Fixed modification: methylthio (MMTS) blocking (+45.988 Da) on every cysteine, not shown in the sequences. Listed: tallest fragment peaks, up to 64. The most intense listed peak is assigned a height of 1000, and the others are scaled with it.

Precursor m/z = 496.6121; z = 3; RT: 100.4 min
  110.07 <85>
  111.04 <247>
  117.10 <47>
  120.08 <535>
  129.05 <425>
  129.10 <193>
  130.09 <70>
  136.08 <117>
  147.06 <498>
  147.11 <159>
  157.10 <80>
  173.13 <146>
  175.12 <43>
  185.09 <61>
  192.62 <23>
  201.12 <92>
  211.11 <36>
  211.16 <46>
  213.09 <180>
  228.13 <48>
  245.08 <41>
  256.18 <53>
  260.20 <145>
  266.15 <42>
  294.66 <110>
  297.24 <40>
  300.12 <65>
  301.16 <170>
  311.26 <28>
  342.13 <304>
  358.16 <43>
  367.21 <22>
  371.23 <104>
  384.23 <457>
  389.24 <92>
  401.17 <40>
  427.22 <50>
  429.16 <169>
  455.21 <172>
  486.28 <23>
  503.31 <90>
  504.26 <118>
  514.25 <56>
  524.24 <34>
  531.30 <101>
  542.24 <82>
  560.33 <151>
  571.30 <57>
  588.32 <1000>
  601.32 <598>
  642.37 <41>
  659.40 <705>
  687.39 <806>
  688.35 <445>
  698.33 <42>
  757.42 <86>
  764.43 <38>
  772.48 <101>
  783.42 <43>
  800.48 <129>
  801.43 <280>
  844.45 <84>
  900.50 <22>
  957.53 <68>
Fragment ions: 588.32 is b5; 687.39 is b6; 659.40 is a6; 601.32 is y5; 120.08 is b2-NH3²⁺; 384.23 is b3; 688.35 is y6; 342.13 is int(PDE); 801.43 is y7; 129.10 is y1-H2O; 213.09 is int(PD); 455.21 is int(PDEL); 301.16 is y5²⁺; 429.16 is int(SPDE); 147.11 is y1; 560.33 is a5; 173.13 is int(LS-CO); 260.20 is y2; 800.48 is b7; 504.26 is y4; 294.66 is b5²⁺; 371.23 is y3-H2O; 531.30 is b4; 772.48 is a7; 389.24 is y3; 201.12 is int(LS); 503.31 is a4; 157.10 is int(GV); 130.09 is y1-NH3; 300.12 is int(SPD); 185.09 is int(SP); 571.30 is b5-NH3; 256.18 is b2; 228.13 is int(VQ); 358.16 is int(DEL); 783.42 is y7-H2O; 266.15 is b4²⁺; 245.08 is int(DE); 192.62 is b3²⁺; 900.50 is y8; 367.21 is b3-NH3
Top hit: RVQFGVLSPDELK
Conf.: very high, 99%
Molecular formula: C67H110N18O20
Bonds covered: 11 of 12
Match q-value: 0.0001
Protein match: DNA-directed RNA polymerase II subunit RPB1 (POLR2A, P24928)
Position in protein: 20-32
Residues whose order the peaks leave open: R1-V2

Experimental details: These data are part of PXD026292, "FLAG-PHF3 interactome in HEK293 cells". Source species: Homo sapiens. The sample: strain: HEK293T; material: cells (anti-FLAG immunoprecipitate); time: 48 h after transfection; extract: glycine eluate, trypsin digest. Protein cleavage by trypsin. Measured on Q Exactive (HCD).